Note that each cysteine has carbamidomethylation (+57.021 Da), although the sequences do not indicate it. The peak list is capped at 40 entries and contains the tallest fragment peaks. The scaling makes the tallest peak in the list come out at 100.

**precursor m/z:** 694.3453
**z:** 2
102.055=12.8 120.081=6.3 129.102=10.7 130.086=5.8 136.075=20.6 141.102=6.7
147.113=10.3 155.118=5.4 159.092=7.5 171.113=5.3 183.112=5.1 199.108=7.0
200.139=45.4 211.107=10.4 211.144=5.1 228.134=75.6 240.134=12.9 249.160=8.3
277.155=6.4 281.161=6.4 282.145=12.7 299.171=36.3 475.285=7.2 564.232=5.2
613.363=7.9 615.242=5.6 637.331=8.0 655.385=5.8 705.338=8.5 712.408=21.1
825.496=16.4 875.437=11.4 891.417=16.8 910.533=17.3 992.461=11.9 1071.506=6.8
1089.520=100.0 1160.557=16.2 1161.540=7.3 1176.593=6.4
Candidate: NLAPTWDDLSQK
Confidence in the match: 0.99
Monoisotopic mass: 1386.6779 Da; Explained intensity: 69%; Bonds covered: 8 of 11; Protein: Thioredoxin domain-containing protein 5 (txndc5, F1R184); Neutral mass: 1386.676 Da; Order not fixed by the main ion series: L9-Q11
Fragment annotation: 147.113 y1 +K, 475.285 y4 +LSQ, 705.338 y6 +DD, 891.417 y7 +W, 992.461 y8 +T, 1089.520 y9 +P, 1160.557 y10 +A, 637.331 y11++ +L, 228.134 b2 +NL, 299.171 b3 +A, 129.102 y1-H2O, 130.086 y1-NH3, 1071.506 y9-H2O, 211.107 b2-NH3, 281.161 b3-H2O, 282.145 b3-NH3, 200.139 a2, 171.113 int(PT-CO), 199.108 int(PT), 615.242 int(PTWDD), 159.092 Imm-W

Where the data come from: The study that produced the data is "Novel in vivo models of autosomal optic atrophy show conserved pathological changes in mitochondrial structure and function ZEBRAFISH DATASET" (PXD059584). The analysed material came from Danio rerio. The sample: material: larval heads. The digest was prepared with trypsin. Measurements were performed with Q Exactive as the instrument. The software merged each recognised isotope cluster into one peak at charge 1.